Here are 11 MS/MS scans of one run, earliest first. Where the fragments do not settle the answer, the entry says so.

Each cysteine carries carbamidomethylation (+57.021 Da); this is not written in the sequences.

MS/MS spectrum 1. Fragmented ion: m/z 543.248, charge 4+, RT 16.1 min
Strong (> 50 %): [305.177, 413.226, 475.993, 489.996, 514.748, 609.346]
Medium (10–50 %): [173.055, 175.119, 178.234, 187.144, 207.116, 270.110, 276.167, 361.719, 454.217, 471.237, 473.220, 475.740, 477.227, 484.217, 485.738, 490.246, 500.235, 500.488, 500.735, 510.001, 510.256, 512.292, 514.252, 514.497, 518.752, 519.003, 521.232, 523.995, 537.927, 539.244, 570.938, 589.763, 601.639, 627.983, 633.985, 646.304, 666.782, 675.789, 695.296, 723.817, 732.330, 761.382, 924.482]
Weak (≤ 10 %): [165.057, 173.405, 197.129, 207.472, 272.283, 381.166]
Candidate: DGPGDDRHS(+79.97)TKSDLPVHTR
Conf.: 0.60
Runners-up: DGPGDDRHST(+79.97)KSDLPVHTR (prob. 0.35); DGPGDDRHSTKS(+79.97)DLPVHTR (prob. 0.05)
The peaks do not settle the modification site.
Peaks accounted for for the leading candidate: 413.226: y3, 609.346: y5, 305.177: y5^2, 512.292: y4, 207.116: y3^2, 361.719: y6^2, 500.488: y17^4 iso1, 276.167: y2, 675.789: b13-H3PO4^2, 175.119: y1, 924.482: y8, 518.752: p-H3PO4^4, 500.735: y17^4 iso2, 500.235: y17^4, 173.055: b2, 732.330: b14-H3PO4^2, 270.110: b3

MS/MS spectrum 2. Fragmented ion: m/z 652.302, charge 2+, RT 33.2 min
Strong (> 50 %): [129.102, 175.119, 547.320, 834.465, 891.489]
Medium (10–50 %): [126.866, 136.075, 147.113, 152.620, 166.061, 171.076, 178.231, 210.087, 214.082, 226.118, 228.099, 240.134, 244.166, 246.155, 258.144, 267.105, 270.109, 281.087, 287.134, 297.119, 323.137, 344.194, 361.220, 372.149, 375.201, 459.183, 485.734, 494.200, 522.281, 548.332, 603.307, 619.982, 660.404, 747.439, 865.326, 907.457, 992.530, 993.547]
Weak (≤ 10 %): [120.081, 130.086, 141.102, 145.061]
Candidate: SGS(+79.97)TGSSLSVSVR
Conf.: 0.85
Runners-up: S(+79.97)GSTGSSLSVSVR (prob. 0.10)
The peaks do not settle the modification site.
Peaks accounted for for the leading candidate: 891.489: y9, 547.320: y5, 834.465: y8, 175.119: y1, 603.307: p-H3PO4^2, 361.220: y3, 747.439: y7, 660.404: y6, 214.082: b3-H3PO4, 992.530: y10, 372.149: b5-H3PO4, 459.183: b6-H3PO4, 344.194: y3-NH3, 145.061: b2

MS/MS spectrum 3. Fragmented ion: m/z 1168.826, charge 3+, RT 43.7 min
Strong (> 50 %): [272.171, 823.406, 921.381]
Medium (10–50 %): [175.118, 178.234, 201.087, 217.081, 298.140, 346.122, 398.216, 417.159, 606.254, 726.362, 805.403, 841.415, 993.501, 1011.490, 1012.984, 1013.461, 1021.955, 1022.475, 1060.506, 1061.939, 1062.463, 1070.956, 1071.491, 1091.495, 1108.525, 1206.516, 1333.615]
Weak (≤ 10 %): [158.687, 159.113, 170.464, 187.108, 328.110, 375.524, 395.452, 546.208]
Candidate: VSEEAESQQWDTSKGDQVS(+79.97)QNGLPAEQGS(+79.97)PR
Conf.: 0.40
Runners-up: VSEEAES(+79.97)QQWDTSKGDQVSQNGLPAEQGS(+79.97)PR (prob. 0.20); VSEEAESQQWDTS(+79.97)KGDQVSQNGLPAEQGS(+79.97)PR (prob. 0.15); VSEEAESQQWDT(+79.97)SKGDQVSQNGLPAEQGS(+79.97)PR (prob. 0.10)
The peaks do not settle the modification site.
Peaks accounted for for the leading candidate: 272.171: y2, 823.406: y8-H3PO4, 921.381: y8, 993.501: y10-H3PO4, 201.087: int EA, 175.118: y1, 1333.615: y12, 298.140: b3-H2O, 1091.495: y10, 398.216: y4-H3PO4, 217.081: int SE, 346.122: int SEE, 726.362: y7-H3PO4, 417.159: int SEEA, 187.108: b2, 159.113: a2

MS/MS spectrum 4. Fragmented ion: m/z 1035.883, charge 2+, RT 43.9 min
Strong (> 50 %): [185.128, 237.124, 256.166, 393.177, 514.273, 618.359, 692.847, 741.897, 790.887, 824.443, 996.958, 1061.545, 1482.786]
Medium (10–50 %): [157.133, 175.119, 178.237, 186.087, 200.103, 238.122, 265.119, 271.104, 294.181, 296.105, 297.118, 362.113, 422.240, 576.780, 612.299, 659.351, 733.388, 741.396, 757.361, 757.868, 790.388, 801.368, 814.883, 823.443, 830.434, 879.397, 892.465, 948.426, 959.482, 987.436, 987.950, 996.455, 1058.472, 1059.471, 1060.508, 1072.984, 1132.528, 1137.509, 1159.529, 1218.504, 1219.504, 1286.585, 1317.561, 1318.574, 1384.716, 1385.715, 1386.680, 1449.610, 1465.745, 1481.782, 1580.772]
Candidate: SNCYMVCAGESMS(+79.97)PGQGR
Conf.: 0.65
Runners-up: SNCYMVCAGES(+79.97)MSPGQGR (prob. 0.20)
The peaks do not settle the modification site.
Peaks accounted for for the leading candidate: 514.273: y5, 1219.504: y12-H3PO4 iso1, 1218.504: y12-H3PO4, 987.436: y10-H3PO4, 175.119: y1, 1318.574: y13-H3PO4 iso1, 1059.471: y11-H3PO4 iso1, 362.113: b3, 1317.561: y13-H3PO4, 1058.472: y11-H3PO4, 801.368: y8-H3PO4

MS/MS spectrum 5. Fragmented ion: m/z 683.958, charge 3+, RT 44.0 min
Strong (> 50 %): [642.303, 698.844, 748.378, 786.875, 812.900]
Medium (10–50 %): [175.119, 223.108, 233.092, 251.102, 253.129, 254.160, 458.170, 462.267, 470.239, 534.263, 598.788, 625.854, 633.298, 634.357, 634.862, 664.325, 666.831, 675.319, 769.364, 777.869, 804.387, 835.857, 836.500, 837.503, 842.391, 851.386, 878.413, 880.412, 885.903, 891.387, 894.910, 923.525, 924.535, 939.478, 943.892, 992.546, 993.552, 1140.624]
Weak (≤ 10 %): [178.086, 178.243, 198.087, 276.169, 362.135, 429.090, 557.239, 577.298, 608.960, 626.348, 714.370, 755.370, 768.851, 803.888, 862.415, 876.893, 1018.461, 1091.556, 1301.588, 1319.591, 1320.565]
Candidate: YSEPRPWS(+79.97)STDSDSSLR
Conf.: 0.50
Runners-up: YSEPRPWSS(+79.97)TDSDSSLR (prob. 0.40); YSEPRPWSST(+79.97)DSDSSLR (prob. 0.10)
The peaks do not settle the modification site.
Peaks accounted for for the leading candidate: 786.875: y14-H3PO4^2, 894.910: y16-H3PO4^2, 462.267: y4, 223.108: a2, 175.119: y1, 664.325: y6, 233.092: b2-H2O, 835.857: y14^2, 891.387: y15-H2O^2, 851.386: y15-H3PO4^2, 251.102: b2, 470.239: int SEPR, 943.892: y16^2, 880.412: y8, 633.298: b5, 577.298: y5, 362.135: b3-H2O, 1319.591: y12-H3PO4

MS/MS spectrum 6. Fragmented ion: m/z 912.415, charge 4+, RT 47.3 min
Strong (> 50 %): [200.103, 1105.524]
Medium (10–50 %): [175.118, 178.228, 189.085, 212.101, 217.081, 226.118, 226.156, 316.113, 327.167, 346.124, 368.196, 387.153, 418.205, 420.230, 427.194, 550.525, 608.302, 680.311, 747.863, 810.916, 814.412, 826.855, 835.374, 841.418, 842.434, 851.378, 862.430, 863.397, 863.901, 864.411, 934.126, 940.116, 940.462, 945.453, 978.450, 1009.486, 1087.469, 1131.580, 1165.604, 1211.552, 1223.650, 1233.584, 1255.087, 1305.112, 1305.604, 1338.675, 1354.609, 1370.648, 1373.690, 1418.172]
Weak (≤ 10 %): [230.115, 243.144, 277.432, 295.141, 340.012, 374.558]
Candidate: AGAASEEVPQTSLSSARPGT(+79.97)PSDHQPQEATQFER
Conf.: 0.15
Runners-up: AGAASEEVPQTS(+79.97)LSSARPGTPSDHQPQEATQFER (prob. 0.10); AGAASEEVPQTSLS(+79.97)SARPGTPSDHQPQEATQFER (prob. 0.10); AGAASEEVPQTSLSS(+79.97)ARPGTPSDHQPQEATQFER (prob. 0.10)
The peaks do not settle the modification site.
Peaks accounted for for the leading candidate: 1105.524: y9, 200.103: b3, 226.118: y3^2, 1305.604: y24-H3PO4^2 iso1, 1370.648: y11, 346.124: int SEE, 175.118: y1, 835.374: y14^2, 940.462: b20-H3PO4^2, 1233.584: y10, 327.167: int PQT, 1305.112: y24-H3PO4^2, 863.397: y7-NH3, 212.101: int AAS-H2O, 230.115: int AAS

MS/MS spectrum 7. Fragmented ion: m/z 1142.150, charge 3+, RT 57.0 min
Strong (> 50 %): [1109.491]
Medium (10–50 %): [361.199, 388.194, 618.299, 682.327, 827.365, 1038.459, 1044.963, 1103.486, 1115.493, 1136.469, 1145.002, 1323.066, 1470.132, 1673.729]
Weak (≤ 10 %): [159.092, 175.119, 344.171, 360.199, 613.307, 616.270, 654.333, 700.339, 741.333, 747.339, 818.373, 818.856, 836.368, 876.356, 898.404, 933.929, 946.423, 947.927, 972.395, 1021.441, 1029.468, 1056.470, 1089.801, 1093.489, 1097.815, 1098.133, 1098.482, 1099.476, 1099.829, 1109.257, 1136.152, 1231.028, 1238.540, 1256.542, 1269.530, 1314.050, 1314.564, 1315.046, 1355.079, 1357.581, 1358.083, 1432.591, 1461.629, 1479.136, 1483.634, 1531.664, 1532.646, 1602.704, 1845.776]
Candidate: SGSRPQS(+79.97)PSGDAESRGDAAVYCYQAEAGEWR
Conf.: 0.80
Runners-up: SGSRPQSPS(+79.97)GDAESRGDAAVYCYQAEAGEWR (prob. 0.15)
The peaks do not settle the modification site.
Peaks accounted for for the leading candidate: 1109.491: y9, 682.327: b7-H3PO4, 1145.002: y20^2, 1323.066: y24^2, 361.199: y2, 388.194: b4, 1044.963: y18^2, 1038.459: b11-H3PO4, 827.365: b17-H3PO4^2, 1470.132: y27-H3PO4^2, 1673.729: y14, 618.299: y5, 1136.469: p-NH3^3, 1432.591: y11, 175.119: y1, 818.373: y7, 1358.083: y25-H3PO4^2 iso1, 1269.530: y10, 1238.540: b13-H3PO4, 1483.634: b29-H3PO4^2, 1314.564: y24-NH3^2, 946.423: y8, 613.307: b6, 1355.079: b26-H3PO4^2, 1531.664: y12, 344.171: y2-NH3, 876.356: b17^2, 1231.028: y22^2, 1357.581: y25-H3PO4^2, 747.339: y6, 1029.468: b21-H3PO4^2, 1136.152: p-H2O^3, 898.404: b19-H3PO4^2, 159.092: Imm-W, 947.927: b20-H3PO4^2, 741.333: b15-H3PO4^2, 1314.050: y24-H2O^2, 1602.704: y13, 360.199: a4, 1845.776: y16

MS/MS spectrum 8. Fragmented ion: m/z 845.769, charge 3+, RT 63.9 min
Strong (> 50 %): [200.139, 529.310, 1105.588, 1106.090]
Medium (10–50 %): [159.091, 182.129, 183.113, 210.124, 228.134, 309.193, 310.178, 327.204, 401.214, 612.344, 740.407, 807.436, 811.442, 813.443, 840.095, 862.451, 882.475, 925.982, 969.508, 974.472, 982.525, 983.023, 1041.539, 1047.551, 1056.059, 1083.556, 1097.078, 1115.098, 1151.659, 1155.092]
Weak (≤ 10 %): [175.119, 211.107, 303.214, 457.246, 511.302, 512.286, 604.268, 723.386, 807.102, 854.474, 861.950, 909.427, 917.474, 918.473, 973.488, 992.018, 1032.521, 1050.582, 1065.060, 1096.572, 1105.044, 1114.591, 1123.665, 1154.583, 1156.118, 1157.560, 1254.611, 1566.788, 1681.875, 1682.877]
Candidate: QVVFLQRPVTWNSAAQT(+79.97)PERK
Conf.: 0.99
Peaks accounted for: 1106.090: y19-H3PO4^2 iso1, 200.139: a2, 1105.588: y19-H3PO4^2, 529.310: y4, 1056.059: y18-H3PO4^2, 228.134: b2, 210.124: b2-H2O, 159.091: Imm-W, 1155.092: y19^2 iso1, 983.023: y17-H3PO4^2 iso1, 612.344: y5-H3PO4, 969.508: y9-H3PO4, 811.442: y7-H3PO4, 309.193: b3-H2O, 1083.556: y10-H3PO4, 327.204: b3, 982.525: y17-H3PO4^2, 310.178: b3-NH3, 740.407: y6-H3PO4, 925.982: y16-H3PO4^2, 882.475: y8-H3PO4, 1151.659: b10-NH3, 862.451: y15-H3PO4^2 iso1, 840.095: p-NH3^3, 1154.583: y19^2, 457.246: b4-NH3, 303.214: y2, 861.950: y15-H3PO4^2, 909.427: y7, 1105.044: y18^2, 1566.788: y14-H3PO4, 512.286: y4-NH3, 211.107: b2-NH3, 511.302: y4-H2O

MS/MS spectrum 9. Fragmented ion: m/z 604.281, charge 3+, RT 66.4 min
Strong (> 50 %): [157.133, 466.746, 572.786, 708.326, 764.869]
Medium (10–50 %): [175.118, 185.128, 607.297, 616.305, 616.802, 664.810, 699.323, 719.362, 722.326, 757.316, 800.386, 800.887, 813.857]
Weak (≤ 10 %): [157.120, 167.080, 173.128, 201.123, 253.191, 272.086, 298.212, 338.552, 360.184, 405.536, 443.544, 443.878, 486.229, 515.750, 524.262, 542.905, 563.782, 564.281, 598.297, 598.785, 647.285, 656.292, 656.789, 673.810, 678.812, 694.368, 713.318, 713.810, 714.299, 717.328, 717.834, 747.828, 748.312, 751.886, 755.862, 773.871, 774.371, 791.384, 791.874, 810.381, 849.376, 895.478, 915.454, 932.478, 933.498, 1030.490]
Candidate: LALSDS(+79.97)PDGRPGGFWR
Conf.: 0.99
Peaks accounted for: 708.326: y13-H3PO4^2, 466.746: y8^2, 764.869: y14-H3PO4^2, 572.786: y10^2, 157.133: a2, 185.128: b2, 800.887: y15-H3PO4^2 iso1, 719.362: y6, 800.386: y15-H3PO4^2, 664.810: y12-H3PO4^2, 607.297: y11-H3PO4^2, 757.316: y13^2, 813.857: y14^2, 175.118: y1, 849.376: y15^2, 656.789: y11^2 iso1, 656.292: y11^2, 173.128: int LS-CO, 201.123: int LS, 647.285: y11-H2O^2, 360.184: y6^2, 748.312: y13-H2O^2, 915.454: y8-NH3, 298.212: b3, 524.262: y9^2, 564.281: y10-NH3^2, 563.782: y10-H2O^2, 932.478: y8, 542.905: y14^3, 1030.490: y9-NH3, 515.750: y9-NH3^2

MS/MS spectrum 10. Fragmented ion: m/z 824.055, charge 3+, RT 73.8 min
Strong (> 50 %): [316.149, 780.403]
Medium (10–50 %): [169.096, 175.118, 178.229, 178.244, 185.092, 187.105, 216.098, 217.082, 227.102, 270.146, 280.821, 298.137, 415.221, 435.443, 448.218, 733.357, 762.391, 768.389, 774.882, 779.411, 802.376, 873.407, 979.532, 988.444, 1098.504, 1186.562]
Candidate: VSEVIGTVSNTVAQNAS(+79.97)PTSWDK
Conf.: 0.85
Peaks accounted for: 316.149: b3, 873.407: y8-H3PO4, 298.137: b3-H2O, 1186.562: y11-H3PO4, 802.376: y7-H3PO4, 733.357: y6, 448.218: y3, 217.082: int SE, 415.221: b4, 216.098: y3-NH3^2, 169.096: b2-H2O, 187.105: b2

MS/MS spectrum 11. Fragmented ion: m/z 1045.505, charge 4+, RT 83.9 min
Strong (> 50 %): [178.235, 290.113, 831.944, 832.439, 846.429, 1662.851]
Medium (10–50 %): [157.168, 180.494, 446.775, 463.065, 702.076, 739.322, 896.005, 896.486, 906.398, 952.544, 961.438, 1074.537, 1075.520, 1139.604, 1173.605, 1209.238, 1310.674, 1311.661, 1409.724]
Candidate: GS(+79.97)YMEVEDNRSQVETEDLILKPGVVHVIDIDRGEEK
Conf.: 0.50
Runners-up: GSYMEVEDNRS(+79.97)QVETEDLILKPGVVHVIDIDRGEEK (prob. 0.30); GSYMEVEDNRSQVET(+79.97)EDLILKPGVVHVIDIDRGEEK (prob. 0.05)
The peaks do not settle the modification site.
Peaks accounted for for the leading candidate: 832.439: y15^2 iso1, 1662.851: y15, 831.944: y15^2, 846.429: y7, 290.113: b3-H3PO4, 1074.537: y9, 1310.674: y11, 1409.724: y12, 1173.605: y10, 952.544: y17^2, 896.005: y16^2, 739.322: b13-H3PO4^2

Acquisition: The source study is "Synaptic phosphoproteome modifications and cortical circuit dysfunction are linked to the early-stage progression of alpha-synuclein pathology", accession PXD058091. Taxonomy: Mus musculus. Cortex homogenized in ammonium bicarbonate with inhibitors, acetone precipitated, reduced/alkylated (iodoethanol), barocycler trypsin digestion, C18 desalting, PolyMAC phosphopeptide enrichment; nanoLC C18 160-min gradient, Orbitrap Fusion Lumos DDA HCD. Experimental condition: strain: C57; material: sensorimotor cortex homogenate; treatment: alpha-synuclein preformed fibrils; time: 3 months post-injection; extract: phosphopeptide enrichment (PolyMAC). Proteolytic enzyme: trypsin. Run on Orbitrap Fusion Lumos, fragmented with HCD.